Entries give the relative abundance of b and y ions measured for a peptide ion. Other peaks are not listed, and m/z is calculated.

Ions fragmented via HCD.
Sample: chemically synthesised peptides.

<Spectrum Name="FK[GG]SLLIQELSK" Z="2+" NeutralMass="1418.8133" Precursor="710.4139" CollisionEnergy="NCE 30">
<mz>147.113 234.145 347.229 390.214 472.782 476.271 477.246 537.303 590.330 604.330 636.880 703.414 717.414 816.498 830.498 943.582 944.556 1030.614 1073.599 1186.683 1272.752 1273.715</mz>
<intensity>0.050 0.140 0.080 0.250 0.010 0.100 0.100 0.020 0.050 0.180 0.180 0.100 0.240 0.080 0.230 0.190 0.090 1.000 0.040 0.020 0.020 0.020</intensity>
<annotation>"y1" "y2" "y3" "b2" "b7++" "y4" "b3" "b8++" "b4" "y5" "y10++" "b5" "y6" "b6" "y7" "y8" "b7" "y9" "b8" "b9" "y10" "b10"</annotation>
</Spectrum>

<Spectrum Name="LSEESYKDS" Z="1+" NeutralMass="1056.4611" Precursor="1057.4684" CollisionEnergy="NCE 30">
<mz>201.123 349.172 459.209 512.235 546.241 599.267 709.304 728.310 857.352 944.384 952.426</mz>
<intensity>0.090 1.000 0.330 0.460 0.140 0.420 0.130 0.260 0.140 0.160 1.000</intensity>
<annotation>"b2" "y3" "b4" "y4" "b5" "y5" "b6" "y6" "y7" "y8" "b8"</annotation>
</Spectrum>

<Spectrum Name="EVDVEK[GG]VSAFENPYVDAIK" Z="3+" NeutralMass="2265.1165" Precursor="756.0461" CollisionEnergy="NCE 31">
<mz>147.113 229.118 260.197 331.234 344.145 403.226 443.214 446.261 460.248 545.329 572.256 677.338 708.393 805.445 814.394 913.463 919.488 1048.531 1071.532 1195.599 1266.636 1353.668 1452.737</mz>
<intensity>0.120 0.160 0.070 0.110 0.180 0.370 0.170 0.200 0.050 0.180 0.030 0.030 0.170 1.000 0.030 0.040 0.400 0.220 0.050 0.170 0.110 0.270 0.100</intensity>
<annotation>"y1" "b2" "y2" "y3" "b3" "y7++" "b4" "y4" "y8++" "y5" "b5" "y12++" "y6" "y7" "b6" "b7" "y8" "y9" "b9" "y10" "y11" "y12" "y13"</annotation>
</Spectrum>

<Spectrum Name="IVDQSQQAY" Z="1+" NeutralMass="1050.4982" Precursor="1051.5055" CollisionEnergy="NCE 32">
<mz>182.081 213.160 253.118 328.187 381.177 456.245 543.277 596.267 671.336 799.394 870.432</mz>
<intensity>0.330 1.000 0.260 0.570 0.190 0.550 0.540 0.040 0.300 0.180 0.090</intensity>
<annotation>"y1" "b2" "y2" "b3" "y3" "b4" "b5" "y5" "b6" "b7" "b8"</annotation>
</Spectrum>